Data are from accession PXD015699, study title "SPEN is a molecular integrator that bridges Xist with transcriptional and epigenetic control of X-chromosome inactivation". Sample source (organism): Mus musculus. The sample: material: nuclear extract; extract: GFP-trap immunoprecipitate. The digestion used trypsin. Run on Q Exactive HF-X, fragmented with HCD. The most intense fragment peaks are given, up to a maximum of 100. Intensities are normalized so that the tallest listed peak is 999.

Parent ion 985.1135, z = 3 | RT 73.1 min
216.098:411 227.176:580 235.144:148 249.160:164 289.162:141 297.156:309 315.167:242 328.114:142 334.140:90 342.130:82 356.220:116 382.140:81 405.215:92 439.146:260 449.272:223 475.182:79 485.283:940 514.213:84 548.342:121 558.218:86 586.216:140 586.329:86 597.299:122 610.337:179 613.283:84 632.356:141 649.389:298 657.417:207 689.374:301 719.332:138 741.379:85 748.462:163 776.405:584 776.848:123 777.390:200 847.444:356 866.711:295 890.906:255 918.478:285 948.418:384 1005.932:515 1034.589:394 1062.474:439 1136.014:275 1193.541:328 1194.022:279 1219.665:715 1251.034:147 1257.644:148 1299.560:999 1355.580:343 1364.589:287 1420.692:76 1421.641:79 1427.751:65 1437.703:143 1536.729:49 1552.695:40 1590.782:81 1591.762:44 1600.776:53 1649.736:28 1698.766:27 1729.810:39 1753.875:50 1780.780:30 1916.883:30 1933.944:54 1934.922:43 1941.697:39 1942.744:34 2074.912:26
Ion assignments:
y5	657.417
y9^2	597.299
y11^2	719.332
y12	1552.695
y12^2	776.848
y14^2	890.906
y15^2	948.418
y16^2	1005.932
y17^2	1062.474
y18^2	1136.014
y20^2	1251.034
y21^2	1299.560
y21^3	866.711
b2	227.176
b3	356.220
y22-NH3^2	1355.580
internal PDD	328.114
internal EPD	342.130
internal PDDF	475.182
Putative peptide: IIEPDDFLDDLDDEDYEEDTPKRR, 0.99
Modified residues: none | Chemical formula: C126H189N31O51 | Theoretical neutral mass: 2952.3149 Da | Mass error: +1.3 ppm | Protein: Zinc finger protein ubi-d4 (Dpf2, Q61103) | Position in protein: 157-180 | Species: Mus musculus | Residues whose order the peaks leave open: L11-D12, E14-D15, Y16-D19, T20-R24